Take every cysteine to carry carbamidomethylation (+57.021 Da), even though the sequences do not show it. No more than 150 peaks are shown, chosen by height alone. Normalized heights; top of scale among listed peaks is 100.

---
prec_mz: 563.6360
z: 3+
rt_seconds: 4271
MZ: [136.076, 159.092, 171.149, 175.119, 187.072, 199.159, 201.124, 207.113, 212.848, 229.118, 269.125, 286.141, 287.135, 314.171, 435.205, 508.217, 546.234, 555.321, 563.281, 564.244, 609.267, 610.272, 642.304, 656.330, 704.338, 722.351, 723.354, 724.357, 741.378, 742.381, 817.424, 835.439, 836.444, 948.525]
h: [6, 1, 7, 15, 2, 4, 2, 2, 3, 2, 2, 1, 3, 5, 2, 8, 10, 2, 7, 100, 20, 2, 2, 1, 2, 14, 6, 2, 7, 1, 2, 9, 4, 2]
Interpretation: VVDLGAGEILLTSMDR, 0.99
Chemical formula: C72H125N19O25S | Precursor error: +2.8 ppm | Intensity explained: 45% | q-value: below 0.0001 | Protein match: Imidazole glycerol phosphate synthase subunit HisF (hisF, Q57AH3) | Residues: 166-181
Peaks accounted for: 171.149 -> a2 | 175.119 -> y1 | 187.072 -> internal-GE | 201.124 -> internal-DL-CO | 229.118 -> internal-DL | 286.141 -> internal-DLG | 314.171 -> b3 | 508.217 -> y4 | 555.321 -> b6 | 609.267 -> y5 | 610.272 -> y5 isotope | 704.338 -> y6-H2O | 722.351 -> y6 | 723.354 -> y6 isotope | 724.357 -> y6 2nd isotope | 741.378 -> b8 | 742.381 -> b8 isotope | 817.424 -> y7-H2O | 835.439 -> y7 | 836.444 -> y7 isotope | 948.525 -> y8

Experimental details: The material is from Brucella abortus. Sample details: strain: 104-M; material: cells. Digestion of the proteins employed trypsin. Instrument of acquisition: Q Exactive.